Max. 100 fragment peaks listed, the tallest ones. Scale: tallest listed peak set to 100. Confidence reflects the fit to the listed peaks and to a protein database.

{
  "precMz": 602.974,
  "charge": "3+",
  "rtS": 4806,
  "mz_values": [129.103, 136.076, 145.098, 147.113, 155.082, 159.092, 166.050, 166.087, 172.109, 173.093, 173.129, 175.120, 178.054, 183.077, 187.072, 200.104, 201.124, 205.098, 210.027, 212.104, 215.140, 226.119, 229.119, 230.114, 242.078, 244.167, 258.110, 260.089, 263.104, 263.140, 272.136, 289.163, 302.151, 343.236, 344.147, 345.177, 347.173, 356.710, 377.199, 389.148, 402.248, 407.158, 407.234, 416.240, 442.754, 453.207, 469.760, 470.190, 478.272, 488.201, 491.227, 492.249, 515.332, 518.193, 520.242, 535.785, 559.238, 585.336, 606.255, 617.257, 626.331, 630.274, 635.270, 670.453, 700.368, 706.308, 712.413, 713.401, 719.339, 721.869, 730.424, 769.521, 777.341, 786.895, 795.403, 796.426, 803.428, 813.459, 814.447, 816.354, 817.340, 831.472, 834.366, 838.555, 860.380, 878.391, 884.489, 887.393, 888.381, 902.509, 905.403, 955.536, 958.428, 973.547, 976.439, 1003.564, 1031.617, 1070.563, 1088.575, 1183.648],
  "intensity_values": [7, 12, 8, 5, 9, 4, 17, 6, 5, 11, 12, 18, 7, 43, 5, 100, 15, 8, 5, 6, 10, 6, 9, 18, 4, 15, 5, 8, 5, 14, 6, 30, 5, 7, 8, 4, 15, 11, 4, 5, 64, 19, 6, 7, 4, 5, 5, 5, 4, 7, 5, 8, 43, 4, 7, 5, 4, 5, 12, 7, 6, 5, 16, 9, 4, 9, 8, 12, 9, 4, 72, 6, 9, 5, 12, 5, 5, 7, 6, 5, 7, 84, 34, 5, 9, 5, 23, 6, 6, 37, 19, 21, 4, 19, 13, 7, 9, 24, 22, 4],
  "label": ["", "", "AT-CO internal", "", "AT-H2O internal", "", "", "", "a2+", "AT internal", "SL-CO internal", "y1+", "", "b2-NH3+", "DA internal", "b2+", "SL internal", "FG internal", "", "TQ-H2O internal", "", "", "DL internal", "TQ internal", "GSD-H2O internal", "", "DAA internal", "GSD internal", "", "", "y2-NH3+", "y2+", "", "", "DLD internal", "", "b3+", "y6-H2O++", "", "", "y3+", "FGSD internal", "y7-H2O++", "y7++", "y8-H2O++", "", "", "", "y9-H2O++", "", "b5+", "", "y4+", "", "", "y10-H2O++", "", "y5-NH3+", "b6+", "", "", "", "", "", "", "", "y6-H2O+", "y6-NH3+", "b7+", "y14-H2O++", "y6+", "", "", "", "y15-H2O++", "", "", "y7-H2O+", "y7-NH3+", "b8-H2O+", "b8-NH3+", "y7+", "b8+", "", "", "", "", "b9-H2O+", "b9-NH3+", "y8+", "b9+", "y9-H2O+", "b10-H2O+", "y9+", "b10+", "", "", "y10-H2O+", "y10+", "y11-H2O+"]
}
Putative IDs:
  AQFGSDLDAATQSLLNR, probability 0.99
Backbone bonds with an ion: 13 of 16
Observed mass: 1805.900 Da
Stretches of unproven order: A1-Q2, G4-S5, Q12-S13

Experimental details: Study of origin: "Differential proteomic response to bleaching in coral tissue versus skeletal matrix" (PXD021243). Conditions of this sample: organism: Montipora capitata; material: skeletal matrix; treatment: non-bleached. The digestion used trypsin. The fragmentation method was HCD, and the measurements were made on Q Exactive.